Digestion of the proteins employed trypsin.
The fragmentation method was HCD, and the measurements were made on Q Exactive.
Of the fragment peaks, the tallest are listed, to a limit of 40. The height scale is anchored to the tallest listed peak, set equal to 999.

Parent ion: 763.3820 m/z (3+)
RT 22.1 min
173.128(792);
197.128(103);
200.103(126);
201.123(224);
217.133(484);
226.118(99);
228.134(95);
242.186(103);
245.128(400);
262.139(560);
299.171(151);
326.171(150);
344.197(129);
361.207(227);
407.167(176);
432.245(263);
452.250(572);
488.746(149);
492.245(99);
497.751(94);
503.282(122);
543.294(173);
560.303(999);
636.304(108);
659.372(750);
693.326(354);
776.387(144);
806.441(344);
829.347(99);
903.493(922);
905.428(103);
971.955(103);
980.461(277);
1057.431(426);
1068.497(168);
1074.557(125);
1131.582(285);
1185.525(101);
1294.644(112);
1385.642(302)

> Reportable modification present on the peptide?
None.

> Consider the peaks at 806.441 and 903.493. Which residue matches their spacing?
Observed difference: 97.052. Matching residue: proline (P). Residue mass: 97.053.

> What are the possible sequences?
SLKPGDHGTTYGGNPFVGAAVDK, 0.99

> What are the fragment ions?
262.139 is y2; 361.207 is y3; 432.245 is y4; 503.282 is y5; 560.303 is y6; 659.372 is y7; 806.441 is y8; 903.493 is y9; 452.250 is y9^2; 1074.557 is y11; 1131.582 is y12; 1294.644 is y13; 980.461 is y20^2; 201.123 is b2; 497.751 is b10^2; 636.304 is b13^2; 1385.642 is b14; 693.326 is b14^2; 971.955 is y20-17^2; 488.746 is b10-18^2; 173.128 is a2; 200.103 is internal GAA; 217.133 is internal PF-28; 228.134 is internal VGA; 242.186 is internal LK; 245.128 is internal PF; 299.171 is internal VGAA; 344.197 is internal PFV; 407.167 is internal PGDH; 543.294 is internal PFVGAA

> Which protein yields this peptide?
Acetylornithine aminotransferase (argD, C7GEH9), residues 273 to 295.

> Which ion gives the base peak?
Assignment for m/z 560.303: y6, i.e. the last 6 residues (GAAVDK), charge 1+.

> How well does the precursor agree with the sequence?
m/z (calc) = 763.3817; error = +0.4 ppm.